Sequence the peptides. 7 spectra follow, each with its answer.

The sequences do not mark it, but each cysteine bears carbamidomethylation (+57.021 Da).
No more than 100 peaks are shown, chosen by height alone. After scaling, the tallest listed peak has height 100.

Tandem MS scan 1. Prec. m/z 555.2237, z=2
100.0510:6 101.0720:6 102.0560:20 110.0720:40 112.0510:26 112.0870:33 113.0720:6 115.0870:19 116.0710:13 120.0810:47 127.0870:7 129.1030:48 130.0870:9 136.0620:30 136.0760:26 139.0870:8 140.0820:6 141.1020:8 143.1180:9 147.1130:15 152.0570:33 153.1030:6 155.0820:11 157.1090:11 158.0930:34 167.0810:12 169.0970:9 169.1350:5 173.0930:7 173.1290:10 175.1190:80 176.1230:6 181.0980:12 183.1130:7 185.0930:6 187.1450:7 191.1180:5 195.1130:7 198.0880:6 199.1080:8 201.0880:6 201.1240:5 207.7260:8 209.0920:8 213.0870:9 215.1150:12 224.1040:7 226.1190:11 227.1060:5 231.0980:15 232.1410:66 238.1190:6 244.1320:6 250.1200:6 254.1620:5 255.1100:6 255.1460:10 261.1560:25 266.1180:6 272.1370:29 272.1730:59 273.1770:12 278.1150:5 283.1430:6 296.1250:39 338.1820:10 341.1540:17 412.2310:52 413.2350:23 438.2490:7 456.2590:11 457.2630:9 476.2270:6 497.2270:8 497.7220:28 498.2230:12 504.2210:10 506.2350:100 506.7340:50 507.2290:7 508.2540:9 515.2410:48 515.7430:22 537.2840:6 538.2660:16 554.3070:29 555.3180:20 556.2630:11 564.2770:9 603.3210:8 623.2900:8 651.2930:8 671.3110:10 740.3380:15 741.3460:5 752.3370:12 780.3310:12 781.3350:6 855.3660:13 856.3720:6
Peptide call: RDS[Phospho]YFEGR
Confidence in the match: 99%
Also possible: none close
Mods: phosphorylation on S3
Precursor mass error: -0.9 ppm
Bond coverage: 5 of 7
Protein match: 1-phosphatidylinositol-3-phosphate 5-kinase (NCU02083, Q7SEY1)
Location: 818-825
Organism: Neurospora crassa
Fragment ions: 175.1190 y1 +R, 232.1410 y2 +G, 508.2540 y4 +FE, 671.3110 y5 +Y, 272.1370 b2 +RD, 157.1090 y1-18, 158.0930 y1-17, 215.1150 y2-17, 740.3380 y6-98, 855.3660 y7-98, 255.1100 b2-17, 341.1540 b3-98, 504.2210 b4-98, 651.2930 b5-98, 780.3310 b6-98, 506.2350 precursor-98^2, 102.0560 immonium E, 112.0870 immonium R-17, 120.0810 immonium F, 136.0760 immonium Y, 176.1230 y1 isotope, 506.7340 precursor-98^2 isotope, 741.3460 y6-98 isotope, 781.3350 b6-98 isotope, 856.3720 y7-98 isotope

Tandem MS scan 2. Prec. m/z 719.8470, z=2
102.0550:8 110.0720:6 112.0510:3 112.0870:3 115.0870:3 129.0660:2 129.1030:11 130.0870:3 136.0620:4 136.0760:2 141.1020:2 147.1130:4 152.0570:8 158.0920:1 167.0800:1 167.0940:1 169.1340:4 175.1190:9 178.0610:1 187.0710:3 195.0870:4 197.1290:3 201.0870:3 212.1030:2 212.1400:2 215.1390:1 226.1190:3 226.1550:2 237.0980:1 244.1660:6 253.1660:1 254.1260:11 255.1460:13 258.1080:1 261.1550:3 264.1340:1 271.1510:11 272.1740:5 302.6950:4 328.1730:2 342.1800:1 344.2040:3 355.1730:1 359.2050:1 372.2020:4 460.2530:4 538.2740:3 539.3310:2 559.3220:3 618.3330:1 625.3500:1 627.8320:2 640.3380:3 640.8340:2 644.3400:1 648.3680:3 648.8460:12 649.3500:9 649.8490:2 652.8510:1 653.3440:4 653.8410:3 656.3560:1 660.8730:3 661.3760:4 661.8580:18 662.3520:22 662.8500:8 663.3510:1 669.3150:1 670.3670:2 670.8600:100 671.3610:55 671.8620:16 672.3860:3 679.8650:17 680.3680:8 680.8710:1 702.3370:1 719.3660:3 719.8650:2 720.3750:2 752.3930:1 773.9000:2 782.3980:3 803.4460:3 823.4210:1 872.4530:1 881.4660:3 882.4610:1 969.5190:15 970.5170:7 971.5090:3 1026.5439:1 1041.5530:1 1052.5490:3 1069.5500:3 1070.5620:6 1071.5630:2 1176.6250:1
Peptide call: NRTPS[Phospho]MLVTSPR
Confidence in the match: 99%
Also possible: none close
Mods: phosphorylation on S5
Precursor mass error: -0.3 ppm
Bond coverage: 8 of 11
Protein match: FHF complex subunit HOOK-interacting protein C-terminal domain-containing protein (NCU08869, Q7S795)
Location: 826-837
Organism: Neurospora crassa
Fragment ions: 175.1190 y1 +R, 272.1740 y2 +P, 359.2050 y3 +S, 460.2530 y4 +T, 559.3220 y5 +V, 803.4460 y7 +ML, 271.1510 b2 +NR, 372.2020 b3 +T, 158.0920 y1-17, 255.1460 y2-17, 342.1800 y3-17, 969.5190 y9-98, 1070.5620 y10-98, 254.1260 b2-17, 355.1730 b3-17, 538.2740 b5-98, 669.3150 b6-98, 782.3980 b7-98, 881.4660 b8-98, 1069.5500 b10-98, 344.2040 a3, 670.8600 precursor-98^2, 112.0870 immonium R-17, 671.3610 precursor-98^2 isotope, 671.8620 precursor-98^2 2nd isotope, 970.5170 y9-98 isotope, 1071.5630 y10-98 isotope

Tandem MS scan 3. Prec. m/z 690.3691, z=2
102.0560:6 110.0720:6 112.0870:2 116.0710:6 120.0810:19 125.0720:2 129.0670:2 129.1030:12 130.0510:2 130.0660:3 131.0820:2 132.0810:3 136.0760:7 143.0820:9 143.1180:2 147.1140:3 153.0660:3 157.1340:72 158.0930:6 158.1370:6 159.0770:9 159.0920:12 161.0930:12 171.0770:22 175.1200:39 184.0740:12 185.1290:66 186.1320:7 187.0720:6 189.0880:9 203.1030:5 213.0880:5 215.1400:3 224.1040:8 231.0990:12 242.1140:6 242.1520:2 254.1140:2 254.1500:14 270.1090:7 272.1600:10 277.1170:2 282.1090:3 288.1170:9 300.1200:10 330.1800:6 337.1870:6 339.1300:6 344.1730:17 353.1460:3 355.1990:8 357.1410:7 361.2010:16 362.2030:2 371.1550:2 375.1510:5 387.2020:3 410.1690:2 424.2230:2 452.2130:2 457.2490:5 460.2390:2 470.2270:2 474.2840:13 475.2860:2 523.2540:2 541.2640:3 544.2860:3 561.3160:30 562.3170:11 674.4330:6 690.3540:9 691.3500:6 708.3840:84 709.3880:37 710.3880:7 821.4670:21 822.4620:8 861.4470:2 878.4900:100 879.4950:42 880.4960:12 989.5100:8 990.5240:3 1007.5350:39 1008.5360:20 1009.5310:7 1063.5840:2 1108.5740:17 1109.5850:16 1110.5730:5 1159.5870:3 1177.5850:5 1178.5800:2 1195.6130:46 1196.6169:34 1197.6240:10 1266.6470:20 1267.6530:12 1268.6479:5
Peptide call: IASTEGIFSLWR
Confidence in the match: 99%
Also possible: none close
Mods: none
Precursor mass error: -0.6 ppm
Bond coverage: 11 of 11
Protein match: Mitoferrin-1 (NCU02423, Q7S4D6)
Location: 72-83
Organism: Neurospora crassa
Fragment ions: 175.1200 y1 +R, 361.2010 y2 +W, 474.2840 y3 +L, 561.3160 y4 +S, 708.3840 y5 +F, 821.4670 y6 +I, 878.4900 y7 +G, 1007.5350 y8 +E, 1108.5740 y9 +T, 1195.6130 y10 +S, 1266.6470 y11 +A, 185.1290 b2 +IA, 272.1600 b3 +S, 158.0930 y1-17, 344.1730 y2-17, 544.2860 y4-17, 989.5100 y8-18, 254.1500 b3-18, 355.1990 b4-18, 541.2640 b6-18, 157.1340 a2, 131.0820 int AS-28, 159.0770 int AS, 161.0930 int ST-28, 171.0770 int ST-18, 187.0720 int EG, 189.0880 int ST, 203.1030 int TE-28, 213.0880 int TE-18, 231.0990 int TE, 270.1090 int TEG-18, 288.1170 int TEG, 375.1510 int STEG, 387.2020 int SLW, 102.0560 immonium E, 112.0870 immonium R-17, 120.0810 immonium F, 159.0920 immonium W, 158.1370 a2 isotope, 186.1320 b2 isotope, 362.2030 y2 isotope, 475.2860 y3 isotope, 562.3170 y4 isotope, 709.3880 y5 isotope, 710.3880 y5 2nd isotope, 879.4950 y7 isotope, 880.4960 y7 2nd isotope, 1008.5360 y8 isotope, 1009.5310 y8 2nd isotope, 1109.5850 y9 isotope, 1196.6169 y10 isotope, 1197.6240 y10 2nd isotope, 1267.6530 y11 isotope, 1268.6479 y11 2nd isotope

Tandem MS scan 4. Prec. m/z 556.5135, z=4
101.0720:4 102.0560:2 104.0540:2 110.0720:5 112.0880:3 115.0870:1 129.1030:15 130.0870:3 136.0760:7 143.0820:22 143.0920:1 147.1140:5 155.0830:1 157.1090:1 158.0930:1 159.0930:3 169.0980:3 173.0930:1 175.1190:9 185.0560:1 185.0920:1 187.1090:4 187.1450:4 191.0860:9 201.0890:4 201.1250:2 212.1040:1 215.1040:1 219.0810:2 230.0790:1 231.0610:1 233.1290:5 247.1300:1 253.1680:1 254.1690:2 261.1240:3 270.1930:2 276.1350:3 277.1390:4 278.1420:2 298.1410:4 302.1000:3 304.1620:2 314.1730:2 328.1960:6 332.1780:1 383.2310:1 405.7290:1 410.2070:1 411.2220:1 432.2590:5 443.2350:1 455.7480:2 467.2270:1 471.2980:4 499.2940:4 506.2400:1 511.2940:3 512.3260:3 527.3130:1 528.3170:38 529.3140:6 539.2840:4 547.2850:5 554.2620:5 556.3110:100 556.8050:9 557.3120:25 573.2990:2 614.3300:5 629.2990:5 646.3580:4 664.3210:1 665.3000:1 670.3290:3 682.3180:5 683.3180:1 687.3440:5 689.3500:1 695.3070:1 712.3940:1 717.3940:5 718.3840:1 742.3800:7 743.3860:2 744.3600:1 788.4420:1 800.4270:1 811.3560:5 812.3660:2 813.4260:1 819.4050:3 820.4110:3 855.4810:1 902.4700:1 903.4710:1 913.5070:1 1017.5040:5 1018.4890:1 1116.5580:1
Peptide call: SMDDAAKQPYVDNAAVDKER
Confidence in the match: 99%
Also possible: none close
Mods: none
Precursor mass error: -1.1 ppm
Bond coverage: 11 of 19
Protein match: HMG box domain-containing protein (NCU02695, Q7SH34)
Location: 290-309
Organism: Neurospora crassa
Fragment ions: 175.1190 y1 +R, 304.1620 y2 +E, 432.2590 y3 +K, 547.2850 y4 +D, 646.3580 y5 +V, 717.3940 y6 +A, 788.4420 y7 +A, 902.4700 y8 +N, 1017.5040 y9 +D, 1116.5580 y10 +V, 219.0810 b2 +SM, 157.1090 y1-18, 158.0930 y1-17, 443.2350 y8-17^2, 744.3600 y13-17^2, 191.0860 a2, 101.0720 immonium Q, 102.0560 immonium E, 104.0540 immonium M, 112.0880 immonium R-17, 136.0760 immonium Y, 903.4710 y8 isotope

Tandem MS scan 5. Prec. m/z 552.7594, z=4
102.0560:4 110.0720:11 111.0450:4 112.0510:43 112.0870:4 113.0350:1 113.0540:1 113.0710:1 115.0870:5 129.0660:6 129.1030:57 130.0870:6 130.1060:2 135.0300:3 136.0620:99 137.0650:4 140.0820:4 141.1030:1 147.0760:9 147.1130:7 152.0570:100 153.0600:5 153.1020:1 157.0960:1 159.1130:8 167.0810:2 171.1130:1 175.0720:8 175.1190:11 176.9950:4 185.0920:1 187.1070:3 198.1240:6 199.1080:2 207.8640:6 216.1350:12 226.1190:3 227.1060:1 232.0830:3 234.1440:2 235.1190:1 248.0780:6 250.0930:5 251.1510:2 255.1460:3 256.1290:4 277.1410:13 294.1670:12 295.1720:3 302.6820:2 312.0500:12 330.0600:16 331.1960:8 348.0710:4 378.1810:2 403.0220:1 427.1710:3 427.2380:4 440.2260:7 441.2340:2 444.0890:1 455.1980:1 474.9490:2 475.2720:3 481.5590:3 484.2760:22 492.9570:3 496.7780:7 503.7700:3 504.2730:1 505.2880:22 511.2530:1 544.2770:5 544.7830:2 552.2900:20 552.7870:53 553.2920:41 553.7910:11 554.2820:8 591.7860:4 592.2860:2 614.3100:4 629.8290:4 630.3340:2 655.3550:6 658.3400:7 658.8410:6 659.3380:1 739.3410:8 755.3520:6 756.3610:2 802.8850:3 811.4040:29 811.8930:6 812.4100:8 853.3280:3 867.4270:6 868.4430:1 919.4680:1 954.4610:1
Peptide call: SSVSKPARDPSDKPEES[Phospho]PSK
Confidence in the match: 90%
Also possible: none close
Mods: phosphorylation on S17
Precursor mass error: -1.0 ppm
Bond coverage: 6 of 19
Protein match: GTP cyclohydrolase 1 (gch-1, P51599)
Location: 46-65
Organism: Neurospora crassa
Fragment ions: 147.1130 y1 +K, 234.1440 y2 +S, 331.1960 y3 +P, 853.3280 y7, 427.1710 y7^2, 175.0720 b2 +SS, 614.3100 b12^2, 129.1030 y1-18, 130.0870 y1-17, 216.1350 y2-18, 157.0960 y3-18^2, 755.3520 y7-98, 378.1810 y7-98^2, 591.7860 y11-98^2, 811.4040 y15-98^2, 256.1290 b3-18, 147.0760 a2, 102.0560 immonium E, 112.0870 immonium R-17, 130.1060 y1-18 isotope, 592.2860 y11-98^2 isotope, 756.3610 y7-98 isotope

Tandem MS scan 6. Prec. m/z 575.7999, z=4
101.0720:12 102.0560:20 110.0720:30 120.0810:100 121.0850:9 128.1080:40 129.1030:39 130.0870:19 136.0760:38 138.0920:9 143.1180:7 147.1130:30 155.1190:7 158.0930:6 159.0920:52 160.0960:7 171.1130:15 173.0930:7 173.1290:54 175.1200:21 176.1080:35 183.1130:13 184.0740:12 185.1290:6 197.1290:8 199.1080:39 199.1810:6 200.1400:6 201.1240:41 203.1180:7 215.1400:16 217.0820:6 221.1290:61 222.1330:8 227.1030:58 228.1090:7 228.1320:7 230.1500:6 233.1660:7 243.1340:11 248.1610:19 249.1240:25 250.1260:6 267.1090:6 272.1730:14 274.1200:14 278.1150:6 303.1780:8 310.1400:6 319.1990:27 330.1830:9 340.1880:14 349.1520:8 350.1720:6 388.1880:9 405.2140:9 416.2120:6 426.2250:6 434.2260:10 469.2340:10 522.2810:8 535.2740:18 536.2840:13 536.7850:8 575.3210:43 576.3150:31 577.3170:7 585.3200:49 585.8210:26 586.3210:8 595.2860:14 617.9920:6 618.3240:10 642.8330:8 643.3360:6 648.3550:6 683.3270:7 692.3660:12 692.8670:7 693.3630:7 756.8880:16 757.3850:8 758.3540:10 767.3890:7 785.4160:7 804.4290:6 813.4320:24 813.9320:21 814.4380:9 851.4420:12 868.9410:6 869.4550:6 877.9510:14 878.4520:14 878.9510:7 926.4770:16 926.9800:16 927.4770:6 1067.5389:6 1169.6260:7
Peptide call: VTFTPEIEVDIRDHITDATK
Confidence in the match: 99%
Also possible: none close
Mods: none
Precursor mass error: +0.4 ppm
Bond coverage: 15 of 19
Protein match: cystathionine gamma-lyase (cys-16, Q1K900)
Location: 136-155
Organism: Neurospora crassa
Fragment ions: 147.1130 y1 +K, 248.1610 y2 +T, 319.1990 y3 +A, 434.2260 y4 +D, 535.2740 y5 +T, 648.3550 y6 +I, 785.4160 y7 +H, 1169.6260 y10 +IRD, 585.3200 y10^2, 642.8330 y11^2 +D, 692.3660 y12^2 +V, 756.8880 y13^2 +E, 813.4320 y14^2 +I, 877.9510 y15^2 +E, 926.4770 y16^2 +P, 617.9920 y16^3, 201.1240 b2 +VT, 129.1030 y1-18, 130.0870 y1-17, 230.1500 y2-18, 416.2120 y4-18, 804.4290 y14-18^2, 868.9410 y15-18^2, 183.1130 b2-18, 330.1830 b3-18, 173.1290 a2, 340.1880 int PEI, 350.1720 int TFT, 469.2340 int PEIE, 522.2810 int IRDH, 683.3270 int PEIEVD, 102.0560 immonium E, 110.0720 immonium H, 120.0810 immonium F, 121.0850 immonium F isotope, 585.8210 y10^2 isotope, 586.3210 y10^2 2nd isotope, 618.3240 y16^3 isotope, 643.3360 y11^2 isotope, 692.8670 y12^2 isotope, 693.3630 y12^2 2nd isotope, 757.3850 y13^2 isotope, 813.9320 y14^2 isotope, 814.4380 y14^2 2nd isotope, 878.4520 y15^2 isotope, 878.9510 y15^2 2nd isotope, 926.9800 y16^2 isotope, 927.4770 y16^2 2nd isotope

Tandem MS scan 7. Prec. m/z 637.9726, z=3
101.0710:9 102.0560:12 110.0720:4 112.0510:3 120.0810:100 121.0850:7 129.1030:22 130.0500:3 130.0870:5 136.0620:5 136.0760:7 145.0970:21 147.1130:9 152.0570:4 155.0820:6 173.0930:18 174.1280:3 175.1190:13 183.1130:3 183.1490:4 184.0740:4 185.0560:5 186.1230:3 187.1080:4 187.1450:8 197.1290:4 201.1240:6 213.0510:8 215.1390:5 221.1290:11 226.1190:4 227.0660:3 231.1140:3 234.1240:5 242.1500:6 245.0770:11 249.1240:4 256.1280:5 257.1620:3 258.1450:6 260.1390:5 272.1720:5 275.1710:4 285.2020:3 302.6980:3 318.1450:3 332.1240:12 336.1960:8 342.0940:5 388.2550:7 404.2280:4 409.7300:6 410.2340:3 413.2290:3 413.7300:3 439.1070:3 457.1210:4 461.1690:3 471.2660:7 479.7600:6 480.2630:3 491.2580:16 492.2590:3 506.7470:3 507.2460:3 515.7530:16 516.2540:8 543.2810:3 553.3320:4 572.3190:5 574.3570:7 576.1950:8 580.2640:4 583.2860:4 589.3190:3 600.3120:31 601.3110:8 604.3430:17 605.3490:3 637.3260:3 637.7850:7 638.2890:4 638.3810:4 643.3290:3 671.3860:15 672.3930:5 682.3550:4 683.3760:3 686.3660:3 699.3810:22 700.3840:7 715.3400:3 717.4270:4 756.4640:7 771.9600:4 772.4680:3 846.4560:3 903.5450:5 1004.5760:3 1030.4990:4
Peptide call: [Acetyl]-SGKLDQS[Phospho]LDEILSTQR
Confidence in the match: 90%
Also possible: none close
Mods: acetylation on the N-terminus and phosphorylation on S7
Precursor mass error: -1.4 ppm
Bond coverage: 7 of 15
Protein match: RNA binding domain-containing protein (NCU01793, Q1K554)
Location: 2-17
Organism: Neurospora crassa
Fragment ions: 175.1190 y1 +R, 404.2280 y3 +TQ, 491.2580 y4 +S, 604.3430 y5 +L, 717.4270 y6 +I, 130.0500 b1 +[Acetyl]-S, 543.2810 b5, 102.0560 a1, 101.0710 immonium Q, 492.2590 y4 isotope, 605.3490 y5 isotope

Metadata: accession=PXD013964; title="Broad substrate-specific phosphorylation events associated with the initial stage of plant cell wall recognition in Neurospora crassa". Species of origin: Neurospora crassa. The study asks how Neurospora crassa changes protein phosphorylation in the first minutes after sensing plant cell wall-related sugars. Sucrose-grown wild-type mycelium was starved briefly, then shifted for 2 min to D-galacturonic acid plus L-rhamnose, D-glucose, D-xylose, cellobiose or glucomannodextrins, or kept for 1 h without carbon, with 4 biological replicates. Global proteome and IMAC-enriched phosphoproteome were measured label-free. Protease used: trypsin. Acquisition was done on Q Exactive.